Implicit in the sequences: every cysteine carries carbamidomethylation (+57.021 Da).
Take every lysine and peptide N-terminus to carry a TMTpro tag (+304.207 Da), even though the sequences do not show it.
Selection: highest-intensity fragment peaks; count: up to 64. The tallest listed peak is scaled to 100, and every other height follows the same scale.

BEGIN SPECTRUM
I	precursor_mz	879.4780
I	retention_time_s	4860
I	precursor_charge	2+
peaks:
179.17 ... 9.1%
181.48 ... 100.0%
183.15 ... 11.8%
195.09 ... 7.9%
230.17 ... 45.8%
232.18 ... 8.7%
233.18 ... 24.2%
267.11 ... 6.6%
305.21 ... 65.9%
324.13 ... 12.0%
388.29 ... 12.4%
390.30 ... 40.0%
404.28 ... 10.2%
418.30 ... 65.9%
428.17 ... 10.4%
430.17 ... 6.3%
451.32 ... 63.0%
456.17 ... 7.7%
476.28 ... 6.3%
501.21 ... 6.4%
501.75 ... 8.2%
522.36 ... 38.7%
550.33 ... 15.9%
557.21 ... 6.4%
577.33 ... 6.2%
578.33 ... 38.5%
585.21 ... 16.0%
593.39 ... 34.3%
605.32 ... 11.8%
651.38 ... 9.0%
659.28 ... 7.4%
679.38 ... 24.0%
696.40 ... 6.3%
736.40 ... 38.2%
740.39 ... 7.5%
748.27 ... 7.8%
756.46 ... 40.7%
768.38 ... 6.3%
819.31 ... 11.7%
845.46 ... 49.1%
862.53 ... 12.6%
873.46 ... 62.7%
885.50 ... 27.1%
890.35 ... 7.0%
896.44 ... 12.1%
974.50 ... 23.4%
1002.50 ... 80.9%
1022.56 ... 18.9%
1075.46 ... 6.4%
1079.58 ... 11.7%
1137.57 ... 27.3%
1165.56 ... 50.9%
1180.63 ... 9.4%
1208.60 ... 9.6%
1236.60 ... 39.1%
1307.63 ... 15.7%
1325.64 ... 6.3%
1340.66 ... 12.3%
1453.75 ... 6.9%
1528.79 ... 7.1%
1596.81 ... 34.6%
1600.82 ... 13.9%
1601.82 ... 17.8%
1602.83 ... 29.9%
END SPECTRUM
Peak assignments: 451.32 = y1, 522.36 = y2, 593.39 = y3, 756.46 = y4, 885.50 = y5, 1022.56 = y6, 1079.58 = y7, 1180.63 = y8, 1340.66 = y9, 418.30 = b1, 578.33 = b2, 679.38 = b3, 736.40 = b4, 873.46 = b5, 1002.50 = b6, 501.75 = b6(2+), 1165.56 = b7, 1236.60 = b8, 1307.63 = b9, 390.30 = a1, 550.33 = a2, 651.38 = a3, 845.46 = a5, 974.50 = a6, 1137.57 = a7, 1208.60 = a8, 195.09 = int(GH), 267.11 = int(HE), 324.13 = int(GHE), 430.17 = int(HEY), 456.17 = int(CTGH), 501.21 = int(HEYA), 305.21 = cleaved tag
Candidate: LCTGHEYAAK
Certainty: 99%
Modifications: only the fixed ones
Calculated monoisotopic mass: 1756.9427 Da
Precursor mass error: -0.7 ppm
Explained intensity: 67%
Bonds covered: 9 of 9
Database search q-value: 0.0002
Precursor neutral mass: 1756.941 Da
Stretches of unproven order: none

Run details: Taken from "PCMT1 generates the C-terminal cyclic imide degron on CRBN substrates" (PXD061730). The study covers Homo sapiens and Mus musculus. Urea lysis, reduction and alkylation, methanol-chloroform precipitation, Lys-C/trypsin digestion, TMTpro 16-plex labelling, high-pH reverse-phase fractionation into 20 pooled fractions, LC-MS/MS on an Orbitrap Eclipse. Recorded for this sample: run type: fraction series; material: hippocampus; tmt channels: wild type and Crbn knockout mice (4 each); fraction: 4. Digested with trypsin. Spectra were recorded on Orbitrap Eclipse using HCD fragmentation.